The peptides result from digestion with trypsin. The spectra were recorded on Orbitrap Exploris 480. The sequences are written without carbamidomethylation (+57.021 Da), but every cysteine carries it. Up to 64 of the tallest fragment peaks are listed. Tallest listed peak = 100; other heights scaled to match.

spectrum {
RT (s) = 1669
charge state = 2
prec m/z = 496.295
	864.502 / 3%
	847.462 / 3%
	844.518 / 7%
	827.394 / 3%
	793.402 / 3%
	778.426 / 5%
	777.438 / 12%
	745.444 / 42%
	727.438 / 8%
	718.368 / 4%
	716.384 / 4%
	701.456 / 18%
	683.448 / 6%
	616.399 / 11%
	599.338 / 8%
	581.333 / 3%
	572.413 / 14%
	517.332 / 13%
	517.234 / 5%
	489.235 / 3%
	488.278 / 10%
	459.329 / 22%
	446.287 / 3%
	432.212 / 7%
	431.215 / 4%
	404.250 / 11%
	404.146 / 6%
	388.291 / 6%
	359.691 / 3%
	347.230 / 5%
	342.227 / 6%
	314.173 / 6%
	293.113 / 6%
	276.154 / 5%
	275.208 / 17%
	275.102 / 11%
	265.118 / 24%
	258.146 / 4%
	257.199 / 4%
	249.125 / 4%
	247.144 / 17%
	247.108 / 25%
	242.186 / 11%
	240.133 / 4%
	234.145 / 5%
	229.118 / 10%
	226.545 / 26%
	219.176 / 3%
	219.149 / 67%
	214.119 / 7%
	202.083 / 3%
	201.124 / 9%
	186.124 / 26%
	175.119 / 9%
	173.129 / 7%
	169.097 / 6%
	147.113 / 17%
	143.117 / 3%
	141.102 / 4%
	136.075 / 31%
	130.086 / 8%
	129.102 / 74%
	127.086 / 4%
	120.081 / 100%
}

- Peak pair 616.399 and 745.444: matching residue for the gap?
  A difference of 129.045 is observed; it matches glutamate (E), residue mass 129.043.

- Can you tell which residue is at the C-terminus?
  K, lysine.

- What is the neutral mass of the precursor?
  The value is 990.575 Da, the product of (m/z − 1.00728) and 2.

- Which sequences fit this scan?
  * FVEVIKEK (99%)

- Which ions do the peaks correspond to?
  120.08 -> imm. F, 129.10 -> y1-H2O, 130.09 -> y1-NH3, 147.11 -> y1, 219.15 -> a2, 247.14 -> b2, 258.15 -> y2-H2O, 276.15 -> y2, 404.25 -> y3, 517.33 -> y4, 616.40 -> y5, 727.44 -> y6-H2O, 745.44 -> y6, 844.52 -> y7
Another precursor seems to contribute: EYEIAIKK (2+), giving 275.21 -> y2, 293.11 -> b2, 388.29 -> y3, 459.33 -> y4, 572.41 -> y5, 701.46 -> y6